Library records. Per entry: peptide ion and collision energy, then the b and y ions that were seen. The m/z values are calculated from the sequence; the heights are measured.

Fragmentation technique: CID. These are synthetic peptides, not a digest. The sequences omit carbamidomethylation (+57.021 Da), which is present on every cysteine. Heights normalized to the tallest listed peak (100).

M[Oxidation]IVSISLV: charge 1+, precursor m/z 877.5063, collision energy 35
[261.127,17] [b2]
[318.202,3] [y3]
[360.195,94] [b3]
[447.227,23] [b4]
[518.318,34] [y5]
[560.311,69] [b5]
[617.387,26] [y6]
[647.343,77] [b6]
[760.427,100] [b7]

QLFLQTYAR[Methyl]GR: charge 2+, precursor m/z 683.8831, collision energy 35
[232.140,27] [y2]
[242.150,38] [b2]
[318.682,3] [y5^2]
[369.206,6] [y6^2]
[389.218,87] [b3]
[402.257,11] [y3]
[433.236,20] [y7^2]
[473.294,21] [y4]
[489.778,32] [y8^2]
[502.302,29] [b4]
[563.312,100] [y9^2]
[568.317,14] [b9^2]
[596.827,43] [b10^2]
[619.854,80] [y10^2]
[630.361,32] [b5]
[636.358,43] [y5]
[731.409,6] [b6]
[737.405,26] [y6]
[865.464,23] [y7]
[894.472,9] [b7]
[965.509,4] [b8]
[978.548,22] [y8]
[1125.616,14] [y9]
[1135.626,17] [b9]
[1192.647,41] [b10]
[1238.700,4] [y10]

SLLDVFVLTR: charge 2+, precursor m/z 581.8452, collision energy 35
[175.119,5] [y1]
[201.123,22] [b2]
[276.167,50] [y2]
[314.207,12] [b3]
[389.251,44] [y3]
[425.245,2] [y7^2]
[429.234,18] [b4]
[481.787,25] [y8^2]
[488.319,36] [y4]
[528.303,58] [b5]
[538.329,11] [y9^2]
[635.388,100] [y5]
[675.371,16] [b6]
[734.456,20] [y6]
[774.440,27] [b7]
[849.483,51] [y7]
[887.524,35] [b8]
[962.567,63] [y8]
[988.571,8] [b9]

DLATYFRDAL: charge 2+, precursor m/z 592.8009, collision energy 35
[229.118,7] [b2]
[300.155,5] [b3]
[392.703,1] [y6^2]
[401.203,8] [b4]
[434.222,1] [b7^2]
[443.227,2] [y7^2]
[474.267,6] [y4]
[478.745,15] [y8^2]
[491.735,11] [b8^2]
[527.254,20] [b9^2]
[535.287,20] [y9^2]
[564.266,100] [b5]
[621.336,18] [y5]
[711.335,4] [b6]
[784.399,18] [y6]
[867.436,3] [b7]
[885.446,18] [y7]
[956.484,12] [y8]
[982.463,2] [b8]
[1053.500,9] [b9]

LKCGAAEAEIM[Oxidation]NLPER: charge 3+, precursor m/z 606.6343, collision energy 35
[175.119,2] [y1]
[201.612,2] [b3^2]
[242.186,3] [b2]
[304.162,1] [y2]
[314.674,2] [y5^2]
[388.192,8] [y6^2]
[401.214,100] [y3]
[402.217,21] [b3]
[444.734,16] [y7^2]
[465.721,11] [b9^2]
[509.255,3] [y8^2]
[514.298,13] [y4]
[522.263,13] [b10^2]
[530.276,3] [b5]
[544.774,10] [y9^2]
[595.781,13] [b11^2]
[601.313,5] [b6]
[628.341,32] [y5]
[644.814,10] [y11^2]
[652.802,17] [b12^2]
[709.344,51] [b13^2]
[730.355,10] [b7]
[757.871,5] [b14^2]
[775.377,34] [y6]
[788.858,8] [y14^2]
[801.392,7] [b8]
[822.392,9] [b15^2]
[888.461,9] [y7]
[930.435,21] [b9]
[1017.503,2] [y8]
[1043.519,5] [b10]

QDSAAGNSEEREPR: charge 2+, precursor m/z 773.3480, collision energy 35
[272.172,22] [y2]
[401.214,2] [y3]
[537.252,2] [y9^2]
[557.315,8] [y4]
[608.289,2] [y11^2]
[644.263,2] [b7]
[651.805,100] [y12^2]
[686.358,6] [y5]
[709.319,2] [y13^2]
[989.381,2] [b10]
[1145.482,1] [b11]
[1274.524,23] [b12]

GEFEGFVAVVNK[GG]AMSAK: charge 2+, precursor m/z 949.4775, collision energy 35
[305.182,5] [y3]
[334.140,8] [b3]
[436.222,9] [y4]
[463.182,2] [b4]
[481.758,1] [y8^2]
[507.260,10] [y5]
[520.204,3] [b5]
[531.292,1] [y9^2]
[566.811,1] [y10^2]
[616.345,2] [y11^2]
[667.272,9] [b6]
[689.879,4] [y12^2]
[696.351,2] [b12^2]
[718.390,10] [y13^2]
[731.870,4] [b13^2]
[749.397,14] [y6]
[766.341,16] [b7]
[782.911,8] [y14^2]
[797.390,1] [b14^2]
[837.378,18] [b8]
[840.906,2] [b15^2]
[856.445,13] [y15^2]
[863.440,48] [y7]
[920.967,6] [y16^2]
[936.446,16] [b9]
[962.509,60] [y8]
[1035.515,13] [b10]
[1061.577,47] [y9]
[1132.614,100] [y10]
[1149.557,3] [b11]
[1231.683,42] [y11]
[1378.751,9] [y12]
[1391.695,5] [b12]
[1435.773,12] [y13]
[1462.733,6] [b13]
[1564.815,1] [y14]
[1593.773,8] [b14]
[1680.805,3] [b15]
[1751.842,3] [b16]

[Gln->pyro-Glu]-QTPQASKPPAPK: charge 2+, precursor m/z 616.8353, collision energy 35
[244.166,13] [y2]
[315.203,2] [y3]
[398.240,1] [y8^2]
[412.255,3] [y4]
[438.198,16] [b4]
[462.269,2] [y9^2]
[509.308,87] [y5]
[510.795,100] [y10^2]
[561.319,1] [y11^2]
[596.267,12] [b6]
[637.403,22] [y6]
[724.435,44] [y7]
[795.472,32] [y8]
[821.415,2] [b8]
[923.531,3] [y9]
[989.505,20] [b10]

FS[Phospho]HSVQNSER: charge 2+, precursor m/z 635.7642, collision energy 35
[304.162,3] [y2]
[315.074,1] [b2]
[391.194,6] [y3]
[452.133,2] [b3]
[478.731,100] [y8^2]
[505.237,14] [y4]
[539.165,4] [b4]
[562.230,3] [y9^2]
[732.363,9] [y6]
[766.292,5] [b6]
[819.396,33] [y7]
[880.335,3] [b7]
[956.454,3] [y8]
[1096.410,3] [b9]

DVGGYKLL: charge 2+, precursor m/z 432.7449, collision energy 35
[132.102,2] [y1]
[215.103,33] [b2]
[245.186,3] [y2]
[272.124,3] [b3]
[329.146,2] [b4]
[367.198,1] [b7^2]
[373.281,2] [y3]
[375.231,2] [y7^2]
[492.209,2] [b5]
[536.344,3] [y4]
[593.366,5] [y5]
[620.304,4] [b6]
[650.387,100] [y6]
[733.388,15] [b7]

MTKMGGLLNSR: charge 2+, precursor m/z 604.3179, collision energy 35
[233.095,3] [b2]
[262.151,18] [y2]
[361.190,11] [b3]
[376.194,9] [y3]
[416.725,4] [b8^2]
[473.746,1] [b9^2]
[488.274,98] [y9^2]
[489.278,21] [y4]
[492.231,34] [b4]
[517.262,1] [b10^2]
[538.798,19] [y10^2]
[549.252,7] [b5]
[659.383,17] [y6]
[716.405,100] [y7]
[719.358,8] [b7]
[832.442,6] [b8]
[847.445,92] [y8]
[946.485,17] [b9]
[975.540,11] [y9]
[1033.517,1] [b10]
[1076.588,3] [y10]

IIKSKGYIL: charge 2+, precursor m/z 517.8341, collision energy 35
[227.175,24] [b2]
[245.186,7] [y2]
[297.186,2] [y5^2]
[340.703,2] [y6^2]
[355.270,3] [b3]
[395.745,13] [b7^2]
[404.750,63] [y7^2]
[442.302,9] [b4]
[452.287,54] [b8^2]
[461.292,28] [y8^2]
[465.271,2] [y4]
[570.397,6] [b5]
[593.366,3] [y5]
[627.419,2] [b6]
[680.398,39] [y6]
[790.482,28] [b7]
[808.493,100] [y7]
[903.566,15] [b8]
[921.577,5] [y8]

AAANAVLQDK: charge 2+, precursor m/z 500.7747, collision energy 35
[143.081,3] [b2]
[147.113,3] [y1]
[214.119,13] [b3]
[262.140,42] [y2]
[328.162,18] [b4]
[337.198,3] [y6^2]
[390.198,44] [y3]
[394.219,3] [y7^2]
[399.199,35] [b5]
[429.738,57] [y8^2]
[465.256,11] [y9^2]
[503.282,3] [y4]
[602.351,100] [y5]
[611.351,16] [b7]
[673.388,48] [y6]
[739.410,17] [b8]
[787.431,50] [y7]
[854.437,9] [b9]
[858.468,57] [y8]
[929.505,2] [y9]

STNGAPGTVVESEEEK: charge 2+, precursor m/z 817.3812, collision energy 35
[360.151,1] [b4]
[431.188,8] [b5]
[602.291,8] [y11^2]
[621.273,5] [y5]
[637.809,1] [y12^2]
[723.341,4] [y14^2]
[750.315,7] [y6]
[785.379,2] [b9]
[849.384,9] [y7]
[884.447,2] [b10]
[948.452,5] [y8]
[1013.490,2] [b11]
[1049.500,2] [y9]
[1106.521,2] [y10]
[1203.574,100] [y11]
[1274.611,2] [y12]
[1331.633,3] [y13]